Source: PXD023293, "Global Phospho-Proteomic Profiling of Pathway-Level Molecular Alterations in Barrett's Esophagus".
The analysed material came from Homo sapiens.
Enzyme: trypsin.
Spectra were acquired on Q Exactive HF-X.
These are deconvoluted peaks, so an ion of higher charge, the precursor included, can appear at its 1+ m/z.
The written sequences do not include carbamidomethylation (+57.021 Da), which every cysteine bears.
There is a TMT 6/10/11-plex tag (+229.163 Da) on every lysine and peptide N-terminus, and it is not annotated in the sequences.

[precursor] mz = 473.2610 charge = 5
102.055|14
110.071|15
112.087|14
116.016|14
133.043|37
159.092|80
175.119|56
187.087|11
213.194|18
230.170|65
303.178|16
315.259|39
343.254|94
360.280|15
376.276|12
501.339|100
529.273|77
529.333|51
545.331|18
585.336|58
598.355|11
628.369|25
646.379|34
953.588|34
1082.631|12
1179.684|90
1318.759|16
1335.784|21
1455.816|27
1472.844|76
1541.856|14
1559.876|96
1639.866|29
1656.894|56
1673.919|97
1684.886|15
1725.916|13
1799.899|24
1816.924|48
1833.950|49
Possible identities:
1. LWCNSHRPELVRPALER (secure, 99%)
Mass error: -0.2 ppm; Explained intensity: 79%; Cleavages seen: 11 of 16; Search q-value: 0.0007
Peak identities: y1 +R = 175.119 | y5 = 585.336 | y8 +LVR = 953.588 | y9 +E = 1082.631 | y10 +P = 1179.684 | y11 +R = 1335.784 | y12 +H = 1472.844 | y13 +S = 1559.876 | y14 +N = 1673.919 | y15 +C = 1833.950 | b1 +L = 343.254 | b2 +W = 529.333 | y11-NH3 = 1318.759 | y12-NH3 = 1455.816 | y13-H2O = 1541.856 | y14-NH3 = 1656.894 | y15-NH3 = 1816.924 | a1 = 315.259 | a2 = 501.339 | E immonium = 102.055 | H immonium = 110.071 | R-NH3 immonium = 112.087 | C(cam) immonium = 133.043 | W immonium = 159.092 | cleaved tag = 230.170